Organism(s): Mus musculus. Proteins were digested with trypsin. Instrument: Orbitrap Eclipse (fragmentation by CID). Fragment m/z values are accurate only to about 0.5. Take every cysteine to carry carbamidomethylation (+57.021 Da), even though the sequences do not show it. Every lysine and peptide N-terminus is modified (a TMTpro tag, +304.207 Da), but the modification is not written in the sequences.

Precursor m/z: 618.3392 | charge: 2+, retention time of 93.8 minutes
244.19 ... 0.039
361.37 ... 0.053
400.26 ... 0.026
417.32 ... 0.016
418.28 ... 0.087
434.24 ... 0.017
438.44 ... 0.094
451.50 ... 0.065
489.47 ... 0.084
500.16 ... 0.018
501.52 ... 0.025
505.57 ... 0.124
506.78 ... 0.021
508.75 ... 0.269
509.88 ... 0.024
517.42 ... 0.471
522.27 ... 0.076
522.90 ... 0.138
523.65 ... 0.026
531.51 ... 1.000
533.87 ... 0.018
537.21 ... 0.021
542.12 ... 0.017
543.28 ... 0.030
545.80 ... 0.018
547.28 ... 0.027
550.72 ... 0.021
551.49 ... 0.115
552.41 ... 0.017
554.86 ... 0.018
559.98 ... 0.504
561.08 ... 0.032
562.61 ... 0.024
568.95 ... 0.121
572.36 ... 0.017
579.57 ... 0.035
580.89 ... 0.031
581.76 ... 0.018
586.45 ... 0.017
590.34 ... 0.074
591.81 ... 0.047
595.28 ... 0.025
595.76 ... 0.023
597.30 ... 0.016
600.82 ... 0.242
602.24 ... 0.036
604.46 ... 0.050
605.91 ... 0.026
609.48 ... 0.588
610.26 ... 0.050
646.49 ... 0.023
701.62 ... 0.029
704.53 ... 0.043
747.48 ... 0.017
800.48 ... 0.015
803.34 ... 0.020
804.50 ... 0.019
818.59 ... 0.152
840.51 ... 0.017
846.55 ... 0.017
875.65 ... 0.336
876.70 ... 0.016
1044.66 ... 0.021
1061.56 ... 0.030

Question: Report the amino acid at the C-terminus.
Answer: It is valine (V).

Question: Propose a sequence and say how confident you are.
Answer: LAQSNGWGV
ID confidence: secure, 99%
Not ruled out: none

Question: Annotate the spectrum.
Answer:
mz,ion
361.37,y3
418.28,y4
489.47,b2
609.48,p-H2O^2+
704.53,b4
818.59,b5 or y8
875.65,b6
876.70,b6 iso1
1044.66,b7-NH3
1061.56,b7